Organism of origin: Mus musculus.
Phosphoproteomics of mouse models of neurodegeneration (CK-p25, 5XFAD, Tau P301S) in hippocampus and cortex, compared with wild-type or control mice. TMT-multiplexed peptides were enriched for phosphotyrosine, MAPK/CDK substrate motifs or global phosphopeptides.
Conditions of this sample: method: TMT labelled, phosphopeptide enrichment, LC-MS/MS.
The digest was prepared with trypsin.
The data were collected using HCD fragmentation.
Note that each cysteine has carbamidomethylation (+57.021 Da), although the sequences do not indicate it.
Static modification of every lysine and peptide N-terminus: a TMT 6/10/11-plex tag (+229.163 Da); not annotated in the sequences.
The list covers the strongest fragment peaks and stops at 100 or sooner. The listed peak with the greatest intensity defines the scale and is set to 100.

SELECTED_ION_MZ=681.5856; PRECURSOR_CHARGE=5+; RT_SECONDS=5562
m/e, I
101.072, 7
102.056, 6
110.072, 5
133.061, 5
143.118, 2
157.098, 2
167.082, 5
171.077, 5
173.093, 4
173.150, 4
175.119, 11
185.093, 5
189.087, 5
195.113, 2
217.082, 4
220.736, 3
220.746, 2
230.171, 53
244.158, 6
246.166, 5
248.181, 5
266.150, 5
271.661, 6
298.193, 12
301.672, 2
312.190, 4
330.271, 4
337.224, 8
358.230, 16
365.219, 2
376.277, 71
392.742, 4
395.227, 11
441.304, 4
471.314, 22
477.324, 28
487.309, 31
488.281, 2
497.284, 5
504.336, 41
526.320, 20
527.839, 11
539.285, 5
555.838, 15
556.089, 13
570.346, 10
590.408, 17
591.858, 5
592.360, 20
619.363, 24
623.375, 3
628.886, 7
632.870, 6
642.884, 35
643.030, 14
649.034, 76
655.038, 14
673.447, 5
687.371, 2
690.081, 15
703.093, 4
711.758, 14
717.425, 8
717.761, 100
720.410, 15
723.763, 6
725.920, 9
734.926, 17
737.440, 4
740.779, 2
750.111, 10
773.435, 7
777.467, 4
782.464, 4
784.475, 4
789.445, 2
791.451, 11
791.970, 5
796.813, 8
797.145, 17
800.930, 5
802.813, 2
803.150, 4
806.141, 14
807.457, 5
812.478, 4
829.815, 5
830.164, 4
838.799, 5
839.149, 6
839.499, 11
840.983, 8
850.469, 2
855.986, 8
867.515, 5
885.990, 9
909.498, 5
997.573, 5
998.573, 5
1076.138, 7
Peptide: QIPEKETPSIEKT[Phospho]PPAVATDQK [moderate]; else QIPEKETPS[Phospho]IEKTPPAVATDQK [very low]; else QIPEKET[Phospho]PSIEKTPPAVATDQK [very low]
Protein match: Protein piccolo (Pclo, Q9QYX7) | Residues: 1108-1129 | Measured neutral mass: 3402.892 Da
What each peak is under the best match: 376.28 -> y1, 504.34 -> y2, 619.36 -> y3, 720.41 -> y4, 791.45 -> y5, 358.23 -> b1, 471.31 -> b2, 527.84 -> b5++, 592.36 -> b6++, 642.88 -> b7++, 734.93 -> b9++, 855.99 -> b11++, 690.08 -> b12+++, 838.80 -> b16+++, 487.31 -> y2-NH3, 244.16 -> y2-NH3++, 301.67 -> y3-NH3++, 773.44 -> y5-H2O, 725.92 -> b9-H2O++, 782.46 -> b10-H2O++, 1076.14 -> b13-H3PO4++, 266.15 -> int PPA, 365.22 -> int PPAV, 784.48 -> int PSIEK, 101.07 -> immonium Q, 102.06 -> immonium E, 230.17 -> cleaved tag